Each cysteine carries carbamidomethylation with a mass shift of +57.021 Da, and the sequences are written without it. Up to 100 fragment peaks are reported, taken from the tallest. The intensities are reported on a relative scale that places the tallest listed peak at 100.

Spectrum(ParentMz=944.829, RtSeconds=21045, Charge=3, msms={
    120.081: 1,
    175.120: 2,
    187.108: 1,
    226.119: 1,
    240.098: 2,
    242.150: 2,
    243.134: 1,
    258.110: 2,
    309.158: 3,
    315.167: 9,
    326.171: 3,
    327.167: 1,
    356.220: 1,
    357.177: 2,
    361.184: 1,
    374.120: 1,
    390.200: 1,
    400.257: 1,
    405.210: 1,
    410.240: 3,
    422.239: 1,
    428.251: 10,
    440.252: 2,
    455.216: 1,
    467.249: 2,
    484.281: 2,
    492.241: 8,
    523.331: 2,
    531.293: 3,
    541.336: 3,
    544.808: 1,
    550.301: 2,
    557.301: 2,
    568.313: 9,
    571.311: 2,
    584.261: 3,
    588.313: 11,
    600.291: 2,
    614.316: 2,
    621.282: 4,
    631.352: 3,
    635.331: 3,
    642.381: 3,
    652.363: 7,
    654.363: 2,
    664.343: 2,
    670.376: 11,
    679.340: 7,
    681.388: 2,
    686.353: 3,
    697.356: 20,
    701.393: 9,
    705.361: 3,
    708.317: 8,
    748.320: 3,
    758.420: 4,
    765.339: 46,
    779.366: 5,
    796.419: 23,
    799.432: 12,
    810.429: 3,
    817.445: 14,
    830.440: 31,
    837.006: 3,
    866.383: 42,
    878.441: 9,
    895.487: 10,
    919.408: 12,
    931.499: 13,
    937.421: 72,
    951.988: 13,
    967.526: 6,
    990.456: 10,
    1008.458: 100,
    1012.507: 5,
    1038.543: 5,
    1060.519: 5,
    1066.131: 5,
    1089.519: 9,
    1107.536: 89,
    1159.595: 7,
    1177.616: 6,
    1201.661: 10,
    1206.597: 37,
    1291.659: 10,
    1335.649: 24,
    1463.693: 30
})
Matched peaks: y1 +R 175.120, y3 +TE 405.210, y4 +S 492.241, y5 +E 621.282, y6 +S 708.317, y7 +G 765.339, y8 +T 866.383, y9 +A 937.421, y10 +A 1008.458, y11 +V 1107.536, y12 +V 1206.597, y13 +E 1335.649, y14 +Q 1463.693, y19++ 951.988, b2 +SV 187.108, b3 +Q 315.167, b4 +I 428.251, b5 +L 541.336, b6 +E 670.376, b7 +F 817.445, y7-NH3 748.320, y9-H2O 919.408, y10-H2O 990.456, y11-H2O 1089.519, b4-H2O 410.240, b5-H2O 523.331, b6-H2O 652.363, b7-H2O 799.432, a4 400.257, a6 642.381, int. PGA 226.119, int. QE-H2O 240.098, int. QI 242.150, int. LE 243.134, int. QE 258.110, int. PGAT 327.167, int. ILE 356.220, int. QEV 357.177, int. LEF 390.200, int. PGATL 440.252, int. QILE 484.281, int. PGATLQ 568.313, immonium F 120.081
What it could be:
1. SVQILEFLPGATLQEVVAATGSESTER (prob. 0.99)
Modified residues: none
Intensity explained: 71%
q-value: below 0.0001
Protein match: SAG-related sequence protein SRS22E (TGRH88_032060, A0A7J6K9F6)
Observed mass: 2831.465 Da
Residues whose order the peaks leave open: S1-V2, P9-L13, T25-E26

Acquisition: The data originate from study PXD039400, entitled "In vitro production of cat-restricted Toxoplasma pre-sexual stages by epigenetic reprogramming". The study's record names Homo sapiens and Toxoplasma gondii RH. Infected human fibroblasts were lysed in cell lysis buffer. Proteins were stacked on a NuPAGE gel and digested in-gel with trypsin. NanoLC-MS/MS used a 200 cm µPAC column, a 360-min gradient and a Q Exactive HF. The proteins were cleaved with trypsin. For these measurements the instrument was Q Exactive HF.